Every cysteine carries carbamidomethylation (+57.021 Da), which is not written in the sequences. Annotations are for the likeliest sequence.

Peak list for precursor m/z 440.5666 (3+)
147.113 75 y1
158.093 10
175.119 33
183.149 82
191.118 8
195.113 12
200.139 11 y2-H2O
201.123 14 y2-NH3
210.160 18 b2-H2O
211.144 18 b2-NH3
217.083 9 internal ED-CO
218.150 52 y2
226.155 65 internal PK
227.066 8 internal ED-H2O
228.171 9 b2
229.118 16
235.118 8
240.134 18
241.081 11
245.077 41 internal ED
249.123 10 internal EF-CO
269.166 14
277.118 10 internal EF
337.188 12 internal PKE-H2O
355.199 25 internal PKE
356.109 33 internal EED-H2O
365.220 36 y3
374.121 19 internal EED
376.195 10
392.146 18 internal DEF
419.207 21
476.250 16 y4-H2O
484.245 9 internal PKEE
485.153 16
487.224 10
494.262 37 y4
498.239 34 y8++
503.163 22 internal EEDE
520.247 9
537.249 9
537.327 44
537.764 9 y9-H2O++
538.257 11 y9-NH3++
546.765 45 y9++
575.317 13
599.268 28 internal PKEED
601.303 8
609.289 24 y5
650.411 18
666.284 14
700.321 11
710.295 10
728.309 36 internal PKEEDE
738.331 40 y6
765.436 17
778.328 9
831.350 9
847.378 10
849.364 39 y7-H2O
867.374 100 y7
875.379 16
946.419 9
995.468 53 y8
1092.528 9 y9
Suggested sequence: KVPKEEDEFAK (prob. 0.99)
Formula: C59H94N14O20
Matched intensity: 68%
Bonds covered: 9 of 10
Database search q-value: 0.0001
Organism: Madurella mycetomatis
Precursor neutral mass: 1318.678 Da

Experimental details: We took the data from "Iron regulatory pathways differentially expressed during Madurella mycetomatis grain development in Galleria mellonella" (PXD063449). This sample is of Madurella mycetomatis origin. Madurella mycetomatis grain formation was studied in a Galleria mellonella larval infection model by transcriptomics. Conditions of this sample: strain: MM55; material: mycelia; treatment: iron limitation; time: 7 days; medium: iron-deplete yeast nitrogen base with glucose and glutamine, pH 6.5; extract: SDS lysate, FASP tryptic digest. The proteins had been digested by trypsin. Fragmentation: HCD; instrument: Q Exactive.